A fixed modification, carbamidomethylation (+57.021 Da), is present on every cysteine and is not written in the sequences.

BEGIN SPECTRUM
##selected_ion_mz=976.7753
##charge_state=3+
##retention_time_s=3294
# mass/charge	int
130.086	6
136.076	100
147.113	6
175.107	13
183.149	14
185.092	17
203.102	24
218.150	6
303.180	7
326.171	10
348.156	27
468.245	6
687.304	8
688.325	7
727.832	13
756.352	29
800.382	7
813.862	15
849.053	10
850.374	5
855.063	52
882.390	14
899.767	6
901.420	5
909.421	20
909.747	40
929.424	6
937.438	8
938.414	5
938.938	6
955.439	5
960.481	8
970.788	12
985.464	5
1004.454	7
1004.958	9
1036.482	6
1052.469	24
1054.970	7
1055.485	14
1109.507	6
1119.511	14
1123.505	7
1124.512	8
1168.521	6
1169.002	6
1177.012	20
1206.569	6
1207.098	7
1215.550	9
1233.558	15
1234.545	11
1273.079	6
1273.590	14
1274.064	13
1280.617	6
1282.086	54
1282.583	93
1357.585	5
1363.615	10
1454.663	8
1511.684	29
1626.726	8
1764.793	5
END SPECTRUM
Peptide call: TTYPIDETMIHN[+0.9840]GPPHSSNFGYSYAK
ID confidence: 0.99
Other candidates: n/a
Modified residues: deamidation on N12 | Formula: C131H186N32O43S | Theoretical neutral mass: 2927.3072 Da | Mass error: -1.1 ppm | Bonds covered: 18 of 25 | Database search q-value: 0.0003
What each peak is: 147.113 y1, 218.150 y2, 468.245 y4, 688.325 y6, 1036.482 y9, 1123.505 y10, 1454.663 y13, 727.832 y13^2, 1511.684 y14, 756.352 y14^2, 1626.726 y15, 813.862 y15^2, 882.390 y16^2, 938.938 y17^2, 1004.454 y18^2, 1054.970 y19^2, 1119.511 y20^2, 1177.012 y21^2, 1233.558 y22^2, 1282.086 y23^2, 855.063 y23^3, 1363.615 y24^2, 203.102 b2, 1052.469 b9, 130.086 y1-17, 1168.521 y21-17^2, 1273.079 y23-18^2, 1273.590 y23-17^2, 185.092 b2-18, 348.156 b3-18, 938.414 b17-17^2, 175.107 a2, 970.788 p-18^3, 326.171 internal-PID, 687.304 internal-PIDETM, 136.076 Y immonium, 1004.958 y18^2+i, 1124.512 y10+i, 1282.583 y23^2+i

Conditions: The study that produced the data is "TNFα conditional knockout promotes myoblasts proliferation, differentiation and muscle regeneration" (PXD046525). Sample: Mus musculus. Sample conditions: material: primary myoblasts; genotype: floxed control (Tnf flox); time: 2 days differentiation; extract: cytoplasmic protein fraction. Enzyme: trypsin. Note that the data were acquired on Orbitrap Exploris 480 with HCD fragmentation.